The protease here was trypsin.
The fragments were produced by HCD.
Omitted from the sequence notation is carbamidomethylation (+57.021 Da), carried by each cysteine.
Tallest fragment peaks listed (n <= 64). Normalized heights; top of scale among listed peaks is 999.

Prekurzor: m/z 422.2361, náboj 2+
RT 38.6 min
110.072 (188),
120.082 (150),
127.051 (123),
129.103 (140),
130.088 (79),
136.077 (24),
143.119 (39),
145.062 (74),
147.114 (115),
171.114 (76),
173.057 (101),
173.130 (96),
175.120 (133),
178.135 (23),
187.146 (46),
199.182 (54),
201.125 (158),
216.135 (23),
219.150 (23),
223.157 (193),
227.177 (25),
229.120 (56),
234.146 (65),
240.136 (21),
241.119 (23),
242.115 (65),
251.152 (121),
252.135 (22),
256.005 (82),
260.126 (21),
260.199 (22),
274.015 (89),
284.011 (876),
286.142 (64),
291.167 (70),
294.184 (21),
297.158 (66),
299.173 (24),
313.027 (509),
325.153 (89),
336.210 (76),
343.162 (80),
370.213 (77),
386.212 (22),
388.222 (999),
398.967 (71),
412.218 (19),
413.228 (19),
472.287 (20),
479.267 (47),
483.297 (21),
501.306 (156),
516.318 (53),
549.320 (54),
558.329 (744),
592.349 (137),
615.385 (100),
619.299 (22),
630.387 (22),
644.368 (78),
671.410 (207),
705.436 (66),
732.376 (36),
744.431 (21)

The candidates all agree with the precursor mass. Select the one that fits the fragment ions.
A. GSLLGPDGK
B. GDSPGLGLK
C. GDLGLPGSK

Which one? C, GDLGLPGSK. Counting the matched b and y ions gives 2 for A, 5 for B and 11 for C.

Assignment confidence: 99%
Peak annotations: 129.103 (y1-H2O), 130.088 (y1-NH3), 143.119 (internal LG-CO), 145.062 (a2), 147.114 (y1), 171.114 (internal LG), 173.057 (b2), 201.125 (internal DL-CO), 216.135 (y2-H2O), 229.120 (internal DL), 234.146 (y2), 242.115 (internal PGS), 286.142 (b3), 291.167 (y3), 325.153 (b4-H2O), 336.210 (y7++), 343.162 (b4), 370.213 (y4-H2O), 388.222 (y4), 413.228 (p-H2O++), 483.297 (y5-H2O), 501.306 (y5), 558.329 (y6), 671.410 (y7)